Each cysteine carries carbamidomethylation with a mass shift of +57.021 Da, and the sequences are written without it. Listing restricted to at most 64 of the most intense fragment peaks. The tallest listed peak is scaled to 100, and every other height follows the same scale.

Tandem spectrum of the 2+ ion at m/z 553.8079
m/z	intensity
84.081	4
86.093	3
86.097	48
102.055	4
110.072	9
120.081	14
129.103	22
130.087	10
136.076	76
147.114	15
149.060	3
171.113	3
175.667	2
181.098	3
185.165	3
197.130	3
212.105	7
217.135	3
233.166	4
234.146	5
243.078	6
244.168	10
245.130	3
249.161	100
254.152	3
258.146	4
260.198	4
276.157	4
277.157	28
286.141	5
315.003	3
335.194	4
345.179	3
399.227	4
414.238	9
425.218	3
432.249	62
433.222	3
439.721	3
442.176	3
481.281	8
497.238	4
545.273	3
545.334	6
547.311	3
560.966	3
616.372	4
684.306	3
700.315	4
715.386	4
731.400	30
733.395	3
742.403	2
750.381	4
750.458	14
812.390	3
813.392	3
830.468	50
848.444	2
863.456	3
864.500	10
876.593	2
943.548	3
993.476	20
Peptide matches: {"YIVN(+0.98)AIPTSK": "secure"}
Theoretical neutral mass: 1105.6019 Da | Mass error: -0.6 ppm | Explained intensity: 70% | Bonds covered: 9 of 9
Peak identities: 249.161 [a2], 136.076 [Y immonium], 432.249 [y4], 830.468 [y8], 86.097 [L/I immonium], 731.400 [y7], 277.157 [b2], 129.103 [y1-H2O], 147.114 [y1], 130.087 [y1-NH3], 414.238 [y4-H2O], 545.334 [y5], 286.141 [VN(+0.98)A internal], 234.146 [y2], 616.372 [y6], 335.194 [y3], 399.227 [IVN(+0.98)A internal], 84.081 [K-NH3 immonium], 943.548 [y9]

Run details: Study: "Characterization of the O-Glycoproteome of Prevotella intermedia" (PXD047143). The sample analysed here came from Prevotella intermedia ATCC 25611 = DSM 20706. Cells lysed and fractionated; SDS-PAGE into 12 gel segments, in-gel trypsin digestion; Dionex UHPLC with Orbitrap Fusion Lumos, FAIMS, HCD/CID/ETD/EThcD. Conditions of this sample: strain: ATCC 25611. Proteolytic enzyme: trypsin. MS instrument: Orbitrap Fusion Lumos.